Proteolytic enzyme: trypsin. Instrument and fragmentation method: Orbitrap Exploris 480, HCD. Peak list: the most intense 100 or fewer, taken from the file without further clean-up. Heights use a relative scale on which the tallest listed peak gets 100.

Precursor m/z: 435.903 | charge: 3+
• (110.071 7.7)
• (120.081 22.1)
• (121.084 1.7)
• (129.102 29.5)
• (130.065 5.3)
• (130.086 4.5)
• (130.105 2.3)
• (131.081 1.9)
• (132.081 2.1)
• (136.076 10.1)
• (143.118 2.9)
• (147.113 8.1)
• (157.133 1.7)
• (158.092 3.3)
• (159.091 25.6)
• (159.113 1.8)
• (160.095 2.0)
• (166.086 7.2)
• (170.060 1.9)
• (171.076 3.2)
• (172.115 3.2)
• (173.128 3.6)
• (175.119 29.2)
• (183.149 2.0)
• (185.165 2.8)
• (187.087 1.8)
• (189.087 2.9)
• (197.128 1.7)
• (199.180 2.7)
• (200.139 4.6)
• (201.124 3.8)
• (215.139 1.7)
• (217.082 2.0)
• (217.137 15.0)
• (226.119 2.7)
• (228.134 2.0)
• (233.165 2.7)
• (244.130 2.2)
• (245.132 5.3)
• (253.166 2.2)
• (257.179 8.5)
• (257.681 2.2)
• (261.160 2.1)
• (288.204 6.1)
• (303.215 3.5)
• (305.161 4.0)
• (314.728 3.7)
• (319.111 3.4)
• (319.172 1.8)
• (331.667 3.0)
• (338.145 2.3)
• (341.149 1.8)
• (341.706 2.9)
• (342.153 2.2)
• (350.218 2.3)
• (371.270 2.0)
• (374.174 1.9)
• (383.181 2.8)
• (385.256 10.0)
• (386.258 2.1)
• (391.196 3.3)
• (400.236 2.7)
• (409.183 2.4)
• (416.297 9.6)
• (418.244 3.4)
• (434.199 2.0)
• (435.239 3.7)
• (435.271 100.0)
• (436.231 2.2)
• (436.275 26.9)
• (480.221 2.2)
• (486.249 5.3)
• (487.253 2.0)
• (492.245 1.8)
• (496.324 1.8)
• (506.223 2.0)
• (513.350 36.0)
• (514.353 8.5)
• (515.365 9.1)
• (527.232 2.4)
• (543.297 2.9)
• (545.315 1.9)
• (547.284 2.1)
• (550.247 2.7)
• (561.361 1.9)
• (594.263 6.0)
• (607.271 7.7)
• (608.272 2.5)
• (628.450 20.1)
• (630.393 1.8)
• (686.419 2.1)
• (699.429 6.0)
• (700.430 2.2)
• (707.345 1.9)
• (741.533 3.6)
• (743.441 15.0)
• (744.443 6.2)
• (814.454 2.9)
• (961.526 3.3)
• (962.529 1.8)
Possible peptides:
1) TDKFDWPIRK | very strong
Elemental formula: C61H92N16O16; Theoretical neutral mass: 1304.6877 Da; Bonds covered: 8 of 9; Order not shown by the fragments: T1-D2
Labelled peaks: 120.08 [immonium F] | 121.08 [immonium F 13C] | 129.10 [y_1-H2O] | 130.09 [y_1-NH3] | 130.11 [y_1-H2O 13C] | 147.11 [y_1] | 159.09 [immonium W] | 160.10 [immonium W 13C] | 189.09 [a_2] | 200.14 [y_3-NH3^2] | 217.08 [b_2] | 257.18 [y_4^2] | 257.68 [y_4^2 13C] | 303.22 [y_2] | 341.71 [y_5-NH3^2] | 350.22 [y_5^2] | 391.20 [DKF internal] | 416.30 [y_3] | 492.25 [b_4] | 496.32 [y_4-NH3] | 506.22 [DKFD internal] | 513.35 [y_4] | 514.35 [y_4 13C] | 545.32 [y_8^2] | 607.27 [b_5] | 608.27 [b_5 13C] | 699.43 [y_5] | 700.43 [y_5 13C] | 814.45 [y_6] | 961.53 [y_7] | 962.53 [y_7 13C]